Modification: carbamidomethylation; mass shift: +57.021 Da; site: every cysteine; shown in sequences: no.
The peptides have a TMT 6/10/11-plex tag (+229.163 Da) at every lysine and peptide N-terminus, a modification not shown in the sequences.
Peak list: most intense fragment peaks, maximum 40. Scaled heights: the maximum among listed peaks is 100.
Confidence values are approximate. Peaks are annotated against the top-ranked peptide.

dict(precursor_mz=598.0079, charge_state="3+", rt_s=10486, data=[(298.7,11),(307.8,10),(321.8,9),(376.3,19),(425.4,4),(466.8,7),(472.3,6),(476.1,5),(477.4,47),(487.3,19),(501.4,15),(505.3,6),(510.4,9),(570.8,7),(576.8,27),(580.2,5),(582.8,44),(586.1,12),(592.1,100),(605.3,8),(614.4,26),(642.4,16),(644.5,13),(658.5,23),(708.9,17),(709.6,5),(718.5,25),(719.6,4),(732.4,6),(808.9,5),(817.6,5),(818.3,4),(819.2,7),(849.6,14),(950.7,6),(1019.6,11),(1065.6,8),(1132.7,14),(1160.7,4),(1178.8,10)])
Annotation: 376.3 y(1), 477.4 y(2), 614.4 y(3), 307.8 y(3)++, 472.3 y(6)++, 732.4 y(10)++, 605.3 b(3), 718.5 b(4), 849.6 b(5), 425.4 b(5)++, 950.7 b(6), 476.1 b(6)++, 1065.6 b(7), 1178.8 b(8), 658.5 b(9)++, 708.9 b(10)++, 466.8 b(6)-H2O++, 1160.7 b(8)-H2O, 592.1 precursor-H2O+++, 719.6 b(4) iso1
Sequence: VFELMTS[+27.9949]LHTK
Conf.: 65%
Alternatives: VFELMTSLHT[+27.9949]K, 15%; VFELMT[+27.9949]SLHTK, 10%
The fragments leave the site open.
Protein match: Proteasome activator complex subunit 1 (PSME1, Q06323) | Position in protein: 156-166 | Species: Homo sapiens | Precursor neutral mass: 1791.002 Da

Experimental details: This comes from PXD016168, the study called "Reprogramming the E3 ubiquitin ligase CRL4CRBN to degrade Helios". Sample from Homo sapiens. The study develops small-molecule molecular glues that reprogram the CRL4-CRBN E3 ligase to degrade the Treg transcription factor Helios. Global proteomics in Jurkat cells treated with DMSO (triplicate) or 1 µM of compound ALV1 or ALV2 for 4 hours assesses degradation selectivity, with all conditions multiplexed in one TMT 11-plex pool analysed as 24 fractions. The protein sample was treated with trypsin for digestion. The spectra come from Orbitrap Fusion Lumos, and fragmentation was by CID. Fragment tolerance: 0.5 m/z.